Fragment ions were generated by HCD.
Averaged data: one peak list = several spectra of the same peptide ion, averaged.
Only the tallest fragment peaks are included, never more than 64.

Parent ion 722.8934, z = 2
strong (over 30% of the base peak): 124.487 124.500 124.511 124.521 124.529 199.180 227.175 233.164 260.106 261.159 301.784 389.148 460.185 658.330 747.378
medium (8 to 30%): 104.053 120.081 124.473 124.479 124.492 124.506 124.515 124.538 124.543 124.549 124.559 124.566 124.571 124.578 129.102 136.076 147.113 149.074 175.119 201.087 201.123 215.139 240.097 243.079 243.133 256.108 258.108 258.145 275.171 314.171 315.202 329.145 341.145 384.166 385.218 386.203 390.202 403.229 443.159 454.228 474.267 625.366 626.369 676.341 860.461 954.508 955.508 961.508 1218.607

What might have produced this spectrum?
LLEQTLAW[Oxidation]AQQK, 99%

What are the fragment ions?
129.102 -> y(1)-H2O, 147.113 -> y(1), 199.180 -> a(2), 227.175 -> b(2), 258.145 -> y(2)-NH3, 275.171 -> y(2), 385.218 -> y(3)-H2O, 386.203 -> y(3)-NH3, 403.229 -> y(3), 474.267 -> y(4), 676.341 -> y(5), 747.378 -> y(6), 860.461 -> y(7), 961.508 -> y(8), 1218.607 -> y(10)